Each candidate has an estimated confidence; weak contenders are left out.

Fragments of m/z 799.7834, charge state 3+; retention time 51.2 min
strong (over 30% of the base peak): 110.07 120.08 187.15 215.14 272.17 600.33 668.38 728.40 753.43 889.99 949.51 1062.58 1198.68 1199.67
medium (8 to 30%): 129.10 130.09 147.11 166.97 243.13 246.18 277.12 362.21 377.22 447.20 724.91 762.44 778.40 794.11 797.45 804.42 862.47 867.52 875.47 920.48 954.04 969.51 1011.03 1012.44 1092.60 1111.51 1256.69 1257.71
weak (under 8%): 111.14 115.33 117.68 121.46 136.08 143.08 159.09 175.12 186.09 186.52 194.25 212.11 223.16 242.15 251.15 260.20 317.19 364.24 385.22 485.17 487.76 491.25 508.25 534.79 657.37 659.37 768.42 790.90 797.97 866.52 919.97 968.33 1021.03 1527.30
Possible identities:
* TLFEKNAAPILHLSGMDVTIVK	0.99
Molecular formula: C109H181N27O31S
Monoisotopic mass: 2396.3138 Da
Protein: Acylglycerol kinase, mitochondrial (AGK, Q53H12)
Position in protein: 78-99
Organism: Homo sapiens
Neutral mass: 2396.328 Da
Order taken from the database: T1-L2, N6-A7, P9-L11, G15-D17, T19-I20
Peak identities:
- 110.07: imm H
- 120.08: imm F
- 129.10: y_1-H2O
- 130.09: y_1-NH3
- 143.08: internal AA
- 147.11: y_1
- 186.09: internal NA
- 187.15: a_2
- 215.14: b_2
- 223.16: internal LH-CO
- 246.18: y_2
- 251.15: internal LH
- 277.12: internal FE
- 362.21: b_3
- 364.24: internal ILH
- 385.22: internal KNAA
- 491.25: b_4
- 534.79: b_10-NH3^2+
- 600.33: y_11^2+
- 657.37: y_6-NH3
- 659.37: b_12-H2O^2+
- 668.38: b_12^2+
- 724.91: b_13^2+
- 728.40: y_20^3+
- 753.43: y_14-NH3^2+
- 768.42: b_14^2+
- 794.11: precursor-NH3^3+
- 797.45: y_15^2+
- 804.42: b_7
- 862.47: y_8
- 875.47: b_8
- 889.99: y_17^2+
- 919.97: b_17^2+
- 949.51: y_9
- 954.04: y_18^2+
- 969.51: b_18^2+
- 1011.03: b_19-H2O^2+
- 1062.58: y_10
- 1198.68: b_11

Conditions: Sample species: Homo sapiens. Enzyme: trypsin. The spectra were recorded with HCD fragmentation.